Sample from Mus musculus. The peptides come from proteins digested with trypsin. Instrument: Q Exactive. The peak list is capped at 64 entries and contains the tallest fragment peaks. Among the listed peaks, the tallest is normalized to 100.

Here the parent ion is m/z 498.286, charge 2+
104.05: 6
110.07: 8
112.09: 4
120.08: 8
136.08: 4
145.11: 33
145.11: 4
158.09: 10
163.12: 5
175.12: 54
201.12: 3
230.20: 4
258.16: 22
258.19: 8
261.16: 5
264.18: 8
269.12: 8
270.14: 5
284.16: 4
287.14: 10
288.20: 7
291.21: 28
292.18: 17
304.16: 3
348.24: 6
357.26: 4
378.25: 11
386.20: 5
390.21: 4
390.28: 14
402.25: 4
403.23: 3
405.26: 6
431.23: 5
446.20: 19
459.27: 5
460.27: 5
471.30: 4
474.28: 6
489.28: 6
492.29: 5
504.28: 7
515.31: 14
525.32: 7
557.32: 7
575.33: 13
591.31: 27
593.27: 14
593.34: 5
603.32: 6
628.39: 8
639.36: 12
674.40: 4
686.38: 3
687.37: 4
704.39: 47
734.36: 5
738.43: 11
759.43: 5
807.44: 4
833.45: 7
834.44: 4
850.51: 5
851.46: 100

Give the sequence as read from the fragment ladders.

Precursor: m/z 498.286; charge: 2+; neutral mass: 994.557 Da.

The y-ion series, read from the C-terminus, with a start of 19.018 (water plus a proton):
y1 175.12: +156.10 = R
y2 304.16: +129.04 = E
y3 403.23: +99.07 = V
y4 504.28: +101.05 = T
y5 591.31: +87.03 = S
y6 704.39: +113.08 = L/I
Intact peptide (MH+) less the final y ion: 291.17 = F with the terminal +144.10

Reading the b ions from the N-terminus, with a proton (1.007) as the start:
b1 292.18: +291.17 = F with the terminal +144.10
b2 405.26: +113.08 = L/I
b3 492.29: +87.03 = S
b4 593.34: +101.05 = T
Last b ion to MH+ minus water: 384.21 = a stretch of undetermined residues

The peptide assignment is [+144.1021]-FLSTVER, for which the calculated mass is 994.557 Da. Caveat: nothing in these steps tells L from I.

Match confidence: 99%
Peaks accounted for: 112.09 is immonium R-NH3, 120.08 is immonium F, 145.11 is tag ion, 158.09 is y1-NH3, 175.12 is y1, 264.18 is a1, 287.14 is y2-NH3, 292.18 is b1, 304.16 is y2, 386.20 is y3-NH3, 403.23 is y3, 405.26 is b2, 474.28 is b3-H2O, 489.28 is p-H2O++, 492.29 is b3, 504.28 is y4, 575.33 is b4-H2O, 591.31 is y5, 593.34 is b4, 674.40 is b5-H2O, 686.38 is y6-H2O, 687.37 is y6-NH3, 704.39 is y6